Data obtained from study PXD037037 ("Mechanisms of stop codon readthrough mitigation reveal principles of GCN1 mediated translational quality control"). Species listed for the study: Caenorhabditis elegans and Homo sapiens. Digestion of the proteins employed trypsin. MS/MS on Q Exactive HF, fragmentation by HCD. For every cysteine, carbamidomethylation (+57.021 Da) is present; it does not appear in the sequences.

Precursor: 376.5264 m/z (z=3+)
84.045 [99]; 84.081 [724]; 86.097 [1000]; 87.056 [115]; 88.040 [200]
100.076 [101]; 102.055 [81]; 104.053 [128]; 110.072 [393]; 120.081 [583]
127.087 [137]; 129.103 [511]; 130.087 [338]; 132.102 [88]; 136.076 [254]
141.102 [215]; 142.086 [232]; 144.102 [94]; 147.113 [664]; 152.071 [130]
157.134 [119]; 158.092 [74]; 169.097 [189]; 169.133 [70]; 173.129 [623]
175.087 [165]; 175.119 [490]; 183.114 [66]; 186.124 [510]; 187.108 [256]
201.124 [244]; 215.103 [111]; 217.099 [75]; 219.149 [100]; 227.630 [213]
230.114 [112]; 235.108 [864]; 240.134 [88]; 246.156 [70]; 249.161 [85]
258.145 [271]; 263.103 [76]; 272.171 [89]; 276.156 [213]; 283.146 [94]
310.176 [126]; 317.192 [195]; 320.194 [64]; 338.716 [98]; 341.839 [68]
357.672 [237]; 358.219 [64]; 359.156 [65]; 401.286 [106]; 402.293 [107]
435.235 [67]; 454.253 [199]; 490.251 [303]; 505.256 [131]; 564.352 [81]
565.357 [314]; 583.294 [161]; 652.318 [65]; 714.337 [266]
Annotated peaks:
ion	m/z
E-18 immonium	84.05
L/I immonium	86.10
a1	87.06
E immonium	102.06
M immonium	104.05
H immonium	110.07
y1-17	158.09
y1	175.12
a2	186.12
y4^2	227.63
y2	246.16
y3	317.19
y6^2	357.67
y4	454.25
y5	583.29
y6	714.34
Plausible peptides:
1) NVSIMEHAAR: secure, 99%
Formula: C46H78N16O15S | Calculated monoisotopic mass: 1126.5553 Da | Error: +1.8 ppm | Matched intensity: 30% | Bonds covered: 6 of 9 | Protein match: Large ribosomal subunit protein mL50 (mrpl-50, Q22623) | Species: Caenorhabditis elegans | Precursor neutral mass: 1126.557 Da | Order taken from the database: N1-I4